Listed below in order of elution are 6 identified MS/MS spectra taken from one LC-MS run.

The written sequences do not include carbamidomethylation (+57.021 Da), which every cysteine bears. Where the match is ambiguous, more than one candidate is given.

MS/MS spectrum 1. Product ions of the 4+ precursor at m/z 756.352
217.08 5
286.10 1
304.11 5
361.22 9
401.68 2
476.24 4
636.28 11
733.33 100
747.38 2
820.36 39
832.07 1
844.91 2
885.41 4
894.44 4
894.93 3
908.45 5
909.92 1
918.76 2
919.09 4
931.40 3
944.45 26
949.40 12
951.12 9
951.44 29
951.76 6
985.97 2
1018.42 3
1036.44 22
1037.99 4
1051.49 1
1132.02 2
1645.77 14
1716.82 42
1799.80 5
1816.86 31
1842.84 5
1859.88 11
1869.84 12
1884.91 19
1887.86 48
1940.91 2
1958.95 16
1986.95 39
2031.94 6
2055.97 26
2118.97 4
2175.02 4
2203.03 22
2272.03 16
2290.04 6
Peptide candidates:
#1 GNPTCVGGRPHRPETAEAVSESPCDSVR, probability 0.90
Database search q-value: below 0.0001
Residues whose order the peaks leave open: G1-N2, T4-E17, S26-R28
Peak labels:
m/z 733.33: y6
m/z 1887.86: b18
m/z 820.36: y7
m/z 1986.95: b19
m/z 1816.86: b17
m/z 944.45: b18++
m/z 2055.97: b20-H2O
m/z 2203.03: b21
m/z 1036.44: y9
m/z 1958.95: a19
m/z 2272.03: b22-H2O
m/z 949.40: y8
m/z 636.28: y5
m/z 951.12: y26+++
m/z 361.22: y3
m/z 2290.04: b22
m/z 1799.80: b17-NH3
m/z 217.08: int SE
m/z 304.11: int SES
m/z 476.24: y4
m/z 919.09: y25+++ iso1
m/z 2175.02: a21
m/z 931.40: y8-H2O
m/z 1018.42: y9-H2O
m/z 1132.02: y20-NH3++
m/z 918.76: y25+++
m/z 401.68: y7-H2O++
m/z 286.10: int SES-H2O

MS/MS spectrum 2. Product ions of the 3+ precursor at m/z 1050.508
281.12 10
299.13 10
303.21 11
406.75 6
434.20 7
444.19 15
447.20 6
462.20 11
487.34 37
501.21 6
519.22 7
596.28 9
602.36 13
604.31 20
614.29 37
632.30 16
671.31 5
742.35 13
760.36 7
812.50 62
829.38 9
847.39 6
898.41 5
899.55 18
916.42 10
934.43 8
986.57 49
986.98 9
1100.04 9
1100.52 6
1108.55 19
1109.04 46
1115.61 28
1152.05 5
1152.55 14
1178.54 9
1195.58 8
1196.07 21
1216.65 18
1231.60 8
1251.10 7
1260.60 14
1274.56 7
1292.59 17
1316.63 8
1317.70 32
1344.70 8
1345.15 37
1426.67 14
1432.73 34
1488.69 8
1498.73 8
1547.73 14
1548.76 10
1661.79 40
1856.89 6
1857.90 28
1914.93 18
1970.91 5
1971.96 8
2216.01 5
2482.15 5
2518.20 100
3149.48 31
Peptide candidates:
#1 GPGSYGIGASSPFGGPVNDDTTESSPLDAIRK, probability 0.99
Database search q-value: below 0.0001
Residues whose order the peaks leave open: G1-S4, G8-A9, P12-F13, P16-V17, P26-L27, A29-I30, R31-K32
Peak labels:
m/z 2518.20: y25
m/z 812.50: y7
m/z 986.57: y9
m/z 1661.79: y15
m/z 614.29: b7-H2O
m/z 487.34: y4
m/z 1432.73: y13
m/z 1317.70: y12
m/z 3149.48: precursor
m/z 1857.90: y17
m/z 1115.61: y10
m/z 1196.07: y23++ iso1
m/z 604.31: a7
m/z 1108.55: y21++
m/z 1216.65: y11
m/z 1914.93: y18
m/z 1292.59: b15
m/z 632.30: b7
m/z 444.19: b5-H2O
m/z 1547.73: y14
m/z 742.35: b9-H2O
m/z 602.36: y5
m/z 303.21: y2
m/z 462.20: b5
m/z 281.12: b4-H2O
m/z 916.42: b11-H2O
m/z 299.13: b4
m/z 1178.54: b13
m/z 1100.04: y21-NH3++
m/z 829.38: b10-H2O
m/z 1488.69: b17
m/z 934.43: b11
m/z 1195.58: y23++
m/z 1971.96: y19
m/z 434.20: a5
m/z 760.36: b9
m/z 1274.56: b15-H2O
m/z 1251.10: y25-NH3++
m/z 519.22: b6
m/z 501.21: b6-H2O
m/z 847.39: b10
m/z 406.75: y7++
m/z 1152.05: y22++
m/z 671.31: b8-H2O

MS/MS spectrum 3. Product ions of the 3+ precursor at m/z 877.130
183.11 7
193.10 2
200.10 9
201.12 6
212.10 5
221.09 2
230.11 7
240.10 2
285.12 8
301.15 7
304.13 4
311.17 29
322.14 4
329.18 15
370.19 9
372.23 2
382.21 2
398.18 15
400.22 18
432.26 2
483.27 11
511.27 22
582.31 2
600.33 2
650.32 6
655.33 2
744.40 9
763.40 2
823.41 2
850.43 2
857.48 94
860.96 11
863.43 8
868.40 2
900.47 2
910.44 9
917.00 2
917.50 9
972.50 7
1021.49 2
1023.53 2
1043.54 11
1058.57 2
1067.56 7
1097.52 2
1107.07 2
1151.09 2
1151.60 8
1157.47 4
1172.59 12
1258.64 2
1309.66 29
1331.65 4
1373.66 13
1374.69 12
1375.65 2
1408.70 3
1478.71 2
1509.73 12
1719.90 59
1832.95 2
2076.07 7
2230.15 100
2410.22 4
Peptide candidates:
#1 VTQAPGGWLPITVHEADPSAGIGSLR, probability 0.99
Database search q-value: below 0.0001
Residues whose order the peaks leave open: V1-T2, P5-G6, G7-W8, P10-T12, P18-I22, G23-R26
Peak labels:
m/z 2230.15: y22
m/z 857.48: y9
m/z 1719.90: y17
m/z 1309.66: y13
m/z 311.17: b3-H2O
m/z 511.27: int PGGWL
m/z 400.22: b4
m/z 329.18: b3
m/z 398.18: int PGGW
m/z 1172.59: y12
m/z 1043.54: y11
m/z 200.10: int QA
m/z 183.11: b2-H2O
m/z 230.11: int TQ
m/z 2076.07: y20
m/z 972.50: y10
m/z 201.12: b2
m/z 212.10: int PGG
m/z 1408.70: y14
m/z 655.33: y13++
m/z 432.26: y4
m/z 382.21: b4-H2O
m/z 1151.09: y23++
m/z 1832.95: y18
m/z 917.00: y18++
m/z 1107.07: y22-NH3++

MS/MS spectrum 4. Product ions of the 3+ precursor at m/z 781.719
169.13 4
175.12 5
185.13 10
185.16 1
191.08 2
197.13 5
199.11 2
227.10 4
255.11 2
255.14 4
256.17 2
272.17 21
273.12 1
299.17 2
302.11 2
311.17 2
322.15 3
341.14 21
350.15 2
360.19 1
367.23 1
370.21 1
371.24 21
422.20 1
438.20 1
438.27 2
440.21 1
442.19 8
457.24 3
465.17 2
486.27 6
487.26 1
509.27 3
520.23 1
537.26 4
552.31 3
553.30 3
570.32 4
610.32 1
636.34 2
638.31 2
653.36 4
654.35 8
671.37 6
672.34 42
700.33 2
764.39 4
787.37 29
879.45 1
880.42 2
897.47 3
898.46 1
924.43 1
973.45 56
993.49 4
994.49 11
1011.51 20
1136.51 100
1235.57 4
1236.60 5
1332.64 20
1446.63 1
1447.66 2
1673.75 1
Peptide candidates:
#1 ALANSITPENPVYWDWDVPR, probability 0.99
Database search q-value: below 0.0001
Residues whose order the peaks leave open: A1-L2, P8-E9, P11-V12
Peak labels:
m/z 1136.51: y8
m/z 973.45: y7
m/z 672.34: y5
m/z 787.37: y6
m/z 341.14: int PEN
m/z 272.17: y2
m/z 371.24: y3
m/z 1332.64: y10
m/z 1011.51: b10
m/z 994.49: b10-NH3
m/z 185.13: b2
m/z 654.35: b7-NH3
m/z 442.19: int TPEN
m/z 671.37: b7
m/z 486.27: y4
m/z 197.13: int PV
m/z 175.12: y1
m/z 255.14: y2-NH3
m/z 570.32: b6
m/z 227.10: int PE
m/z 653.36: b7-H2O
m/z 537.26: int PENPV
m/z 552.31: b6-H2O
m/z 553.30: b6-NH3
m/z 897.47: b9
m/z 322.15: int YW-CO
m/z 457.24: b5
m/z 350.15: int YW
m/z 199.11: int TP
m/z 256.17: b3
m/z 311.17: int NPV
m/z 700.33: int PENPVY
m/z 302.11: int WD
m/z 255.11: int ANS-H2O
m/z 299.17: int LAN
m/z 465.17: int YWD
m/z 273.12: int ANS
m/z 360.19: int PVY
m/z 438.20: int PENP
m/z 370.21: b4
m/z 440.21: b5-NH3

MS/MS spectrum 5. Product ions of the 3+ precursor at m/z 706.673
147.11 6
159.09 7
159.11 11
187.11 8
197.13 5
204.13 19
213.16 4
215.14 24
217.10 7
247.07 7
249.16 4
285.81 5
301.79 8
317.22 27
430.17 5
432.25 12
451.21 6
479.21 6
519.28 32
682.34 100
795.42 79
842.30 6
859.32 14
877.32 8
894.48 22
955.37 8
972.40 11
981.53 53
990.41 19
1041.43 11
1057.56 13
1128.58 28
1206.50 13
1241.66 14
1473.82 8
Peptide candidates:
#1 MDGNEQTTLFSVLYSDIGK, probability 0.99
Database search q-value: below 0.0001
Residues whose order the peaks leave open: M1-D2, G3-T8
Peak labels:
m/z 682.34: y6
m/z 795.42: y7
m/z 981.53: y9
m/z 519.28: y5
m/z 1128.58: y10
m/z 317.22: y3
m/z 215.14: int TL
m/z 894.48: y8
m/z 990.41: b9
m/z 204.13: y2
m/z 859.32: b8-H2O
m/z 1241.66: y11
m/z 1206.50: b11-H2O
m/z 432.25: y4
m/z 159.11: y3++
m/z 972.40: b9-H2O
m/z 877.32: b8
m/z 187.11: y2-NH3
m/z 247.07: b2
m/z 147.11: y1
m/z 479.21: int LYSD
m/z 197.13: int TL-H2O
m/z 213.16: int VL

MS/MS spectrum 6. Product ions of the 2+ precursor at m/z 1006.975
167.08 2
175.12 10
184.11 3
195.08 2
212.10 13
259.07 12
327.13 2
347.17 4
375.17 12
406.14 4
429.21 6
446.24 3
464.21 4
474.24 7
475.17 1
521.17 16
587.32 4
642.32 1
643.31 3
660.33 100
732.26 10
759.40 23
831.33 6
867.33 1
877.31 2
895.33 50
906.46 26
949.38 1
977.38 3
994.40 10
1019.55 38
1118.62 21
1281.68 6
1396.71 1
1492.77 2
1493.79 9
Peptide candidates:
#1 [Gln->pyro-Glu]-QM[Oxidation]FDPNYVLFVPVSSDR, probability 0.99
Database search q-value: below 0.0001
Residues whose order the peaks leave open: Q1-M2, P5-N6, P12-V13, S14-D16
Peak labels:
m/z 660.33: y6
m/z 895.33: b7
m/z 1019.55: y9
m/z 906.46: y8
m/z 759.40: y7
m/z 1118.62: y10
m/z 521.17: b4
m/z 212.10: int PN
m/z 259.07: b2
m/z 375.17: int PNY
m/z 732.26: b6
m/z 175.12: y1
m/z 994.40: b8
m/z 1281.68: y11
m/z 831.33: b7-CH4SO
m/z 464.21: y4
m/z 587.32: int PNYVL
m/z 406.14: b3
m/z 643.31: y6-NH3
m/z 184.11: int PN-CO
m/z 977.38: b8-NH3
m/z 1492.77: y13
m/z 195.08: b2-CH4SO
m/z 877.31: b7-H2O
m/z 327.13: int DPN
m/z 867.33: a7
m/z 642.32: y6-H2O

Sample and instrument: organism=Sordaria macrospora. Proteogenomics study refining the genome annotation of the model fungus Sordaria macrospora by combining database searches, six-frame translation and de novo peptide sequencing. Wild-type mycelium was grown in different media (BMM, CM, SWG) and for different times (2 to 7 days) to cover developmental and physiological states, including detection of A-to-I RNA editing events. The sample: strain: R19027 (wild type); genotype: wild type; genome: PRJNA391581; material: mycelium; time: 7 days; medium: BMM liquid medium; method: trypsin digestion, pH 8. The proteins were cleaved with trypsin.